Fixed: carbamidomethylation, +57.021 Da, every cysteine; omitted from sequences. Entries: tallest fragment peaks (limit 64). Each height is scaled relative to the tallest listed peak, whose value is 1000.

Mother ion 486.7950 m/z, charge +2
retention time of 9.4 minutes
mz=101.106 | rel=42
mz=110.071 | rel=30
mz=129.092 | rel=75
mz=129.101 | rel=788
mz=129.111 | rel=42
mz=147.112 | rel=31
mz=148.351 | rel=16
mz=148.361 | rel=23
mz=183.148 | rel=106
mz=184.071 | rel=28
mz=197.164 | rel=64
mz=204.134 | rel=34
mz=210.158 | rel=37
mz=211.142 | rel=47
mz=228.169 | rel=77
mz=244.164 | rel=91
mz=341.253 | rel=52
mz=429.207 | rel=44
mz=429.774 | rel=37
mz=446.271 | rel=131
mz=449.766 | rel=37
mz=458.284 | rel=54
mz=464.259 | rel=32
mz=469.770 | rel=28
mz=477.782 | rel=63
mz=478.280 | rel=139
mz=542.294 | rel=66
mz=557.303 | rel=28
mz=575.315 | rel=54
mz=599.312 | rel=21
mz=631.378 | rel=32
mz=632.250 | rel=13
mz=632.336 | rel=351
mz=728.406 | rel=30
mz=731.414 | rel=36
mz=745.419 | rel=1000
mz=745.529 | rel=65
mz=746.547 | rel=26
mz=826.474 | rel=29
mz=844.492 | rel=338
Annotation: [(147.112, "y1"), (204.134, "y2"), (446.271, "y3"), (575.315, "y4"), (632.336, "y5"), (745.419, "y6"), (844.492, "y7"), (228.169, "b2"), (341.253, "b3"), (826.474, "b7"), (129.101, "y1-H2O"), (557.303, "y4-H2O"), (210.158, "b2-H2O"), (211.142, "b2-NH3"), (101.106, "a1"), (477.782, "p-H2O++"), (478.280, "p-NH3++"), (429.207, "GEK(+114.04) internal"), (542.294, "LGEK(+114.04) internal")]
Peptide: KVLGEK(+114.04)GK
Confidence: 99%
Error: -1.0 ppm | Intensity explained: 79% | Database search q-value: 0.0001 | Protein match: Pyruvate kinase PKM (Pkm, P52480) | Residues: 256-263 | Order not shown by the fragments: none

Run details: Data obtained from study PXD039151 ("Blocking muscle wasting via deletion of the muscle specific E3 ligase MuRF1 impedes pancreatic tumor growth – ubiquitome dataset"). Organism: Mus musculus. Sample details: material: tibialis anterior muscle (pooled); extract: diGly (K-ε-GG) ubiquitin remnant peptide enrichment. Peptides were generated by digestion with trypsin. Measured on Orbitrap Fusion Lumos (HCD).